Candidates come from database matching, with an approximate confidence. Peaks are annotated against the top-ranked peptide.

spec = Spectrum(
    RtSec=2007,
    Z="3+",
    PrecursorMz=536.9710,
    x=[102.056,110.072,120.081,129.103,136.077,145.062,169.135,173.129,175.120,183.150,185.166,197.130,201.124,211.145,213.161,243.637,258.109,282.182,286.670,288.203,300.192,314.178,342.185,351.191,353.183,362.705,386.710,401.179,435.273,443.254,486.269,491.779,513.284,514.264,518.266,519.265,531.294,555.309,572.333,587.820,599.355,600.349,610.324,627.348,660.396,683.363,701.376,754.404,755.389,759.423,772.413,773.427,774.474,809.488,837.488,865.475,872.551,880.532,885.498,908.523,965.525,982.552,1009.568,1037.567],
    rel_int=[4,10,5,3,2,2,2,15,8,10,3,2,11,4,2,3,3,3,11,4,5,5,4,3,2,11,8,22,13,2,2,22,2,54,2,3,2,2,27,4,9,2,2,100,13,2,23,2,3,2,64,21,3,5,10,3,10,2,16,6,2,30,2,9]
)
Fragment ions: 102.056 imm E; 110.072 imm H; 120.081 imm F; 175.120 y1; 183.150 int LP-CO; 211.145 int LP; 282.182 int PIA; 286.670 y4²⁺; 288.203 y2; 314.178 b5²⁺; 342.185 y5-H2O²⁺; 351.191 y5²⁺; 362.705 b6²⁺; 386.710 y6²⁺; 401.179 b3; 435.273 y3; 443.254 y7²⁺; 486.269 a4; 491.779 y8²⁺; 514.264 b4; 531.294 parent-NH3³⁺; 555.309 y4-NH3; 572.333 y4; 587.820 b10²⁺; 599.355 a5; 610.324 b5-NH3; 627.348 b5; 683.363 y5-H2O; 701.376 y5; 754.404 y6-H2O; 755.389 y6-NH3; 772.413 y6; 809.488 a7; 837.488 b7; 880.532 a8; 885.498 y7; 908.523 b8; 965.525 y8-NH3; 982.552 y8; 1009.568 a9; 1037.567 b9
Interpretation: REDILPIAEHFLR
Estimated probability: 0.99
Close rivals: none close
PTMs: none; Explained intensity: 82%; Order not fixed by the main ion series: R1-D3

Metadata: Species listed for the study: Nitratidesulfovibrio vulgaris str. Hildenborough and Methanococcus maripaludis S2. Conditions of this sample: material: whole cells; medium: CCMA medium, anaerobic, 37 °C; time: stationary phase. Digestion protease: trypsin. Instrument and fragmentation method: Orbitrap Exploris 480, HCD.